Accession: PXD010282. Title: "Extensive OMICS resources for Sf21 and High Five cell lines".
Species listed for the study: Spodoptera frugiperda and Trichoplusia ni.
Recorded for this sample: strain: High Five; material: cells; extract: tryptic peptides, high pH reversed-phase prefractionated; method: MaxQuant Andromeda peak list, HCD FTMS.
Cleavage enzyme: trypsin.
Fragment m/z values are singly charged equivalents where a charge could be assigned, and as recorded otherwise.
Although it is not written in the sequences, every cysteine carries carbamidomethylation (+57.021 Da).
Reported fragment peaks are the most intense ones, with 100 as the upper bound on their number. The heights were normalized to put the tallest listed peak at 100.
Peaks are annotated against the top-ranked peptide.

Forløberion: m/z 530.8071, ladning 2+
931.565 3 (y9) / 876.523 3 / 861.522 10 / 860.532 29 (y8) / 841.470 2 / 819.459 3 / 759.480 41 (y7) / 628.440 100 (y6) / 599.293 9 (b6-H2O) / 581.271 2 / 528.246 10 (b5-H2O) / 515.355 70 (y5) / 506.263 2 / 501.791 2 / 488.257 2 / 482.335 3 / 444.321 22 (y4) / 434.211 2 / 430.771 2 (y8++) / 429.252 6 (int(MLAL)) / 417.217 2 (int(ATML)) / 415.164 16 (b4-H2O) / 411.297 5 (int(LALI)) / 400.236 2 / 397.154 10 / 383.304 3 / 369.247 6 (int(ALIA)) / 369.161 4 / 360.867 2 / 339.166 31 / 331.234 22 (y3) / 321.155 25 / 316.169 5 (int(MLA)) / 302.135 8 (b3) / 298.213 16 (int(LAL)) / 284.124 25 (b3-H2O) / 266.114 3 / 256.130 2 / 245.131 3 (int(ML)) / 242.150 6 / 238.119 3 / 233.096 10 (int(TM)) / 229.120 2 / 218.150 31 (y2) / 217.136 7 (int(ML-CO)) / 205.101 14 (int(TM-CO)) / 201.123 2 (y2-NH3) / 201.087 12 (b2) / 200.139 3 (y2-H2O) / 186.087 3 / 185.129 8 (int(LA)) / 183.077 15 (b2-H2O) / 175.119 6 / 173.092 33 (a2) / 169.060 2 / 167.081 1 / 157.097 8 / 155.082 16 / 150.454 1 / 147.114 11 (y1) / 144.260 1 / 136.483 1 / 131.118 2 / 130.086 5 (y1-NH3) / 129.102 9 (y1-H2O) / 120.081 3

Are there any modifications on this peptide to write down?
Modifications to report: none.

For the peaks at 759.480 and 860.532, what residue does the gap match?
The residue mass of threonine (T) is 101.048, which matches the gap of 101.052.

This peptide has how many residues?
10 amino acid residues.

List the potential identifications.
EATMLALIAK
Confidence: near certain

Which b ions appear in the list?
b2 and b3.

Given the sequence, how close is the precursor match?
The error is -0.2 ppm, given a calculated m/z of 530.8072.

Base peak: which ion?
It is y6 at m/z 628.440: the last 6 residues (LALIAK), charge 1+.